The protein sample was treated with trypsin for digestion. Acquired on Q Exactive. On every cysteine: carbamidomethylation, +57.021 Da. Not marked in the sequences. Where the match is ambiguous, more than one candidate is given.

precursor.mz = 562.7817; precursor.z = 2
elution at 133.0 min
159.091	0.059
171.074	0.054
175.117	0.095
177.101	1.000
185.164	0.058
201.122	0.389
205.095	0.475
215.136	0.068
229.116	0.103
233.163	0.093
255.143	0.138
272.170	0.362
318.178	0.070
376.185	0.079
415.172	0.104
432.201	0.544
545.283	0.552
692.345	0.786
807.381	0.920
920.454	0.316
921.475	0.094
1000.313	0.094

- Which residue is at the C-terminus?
  Arginine, symbol R.

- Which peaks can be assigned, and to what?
  175.117 [y1 +R], 272.170 [y2 +P], 432.201 [y3 +C], 545.283 [y4 +I], 692.345 [y5 +F], 807.381 [y6 +D], 920.454 [y7 +L], 205.095 [b2 +GF], 318.178 [b3 +L], 255.143 [y2-NH3], 415.172 [y3-NH3], 177.101 [a2], 201.122 [internal LD-CO], 229.116 [internal LD], 376.185 [internal FLD]

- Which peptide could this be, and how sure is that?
  GFLDFICPR (confidence 99%)

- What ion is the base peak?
  m/z 177.101 is identified as a2, representing the first 2 residues (GF), charge 1+, minus CO.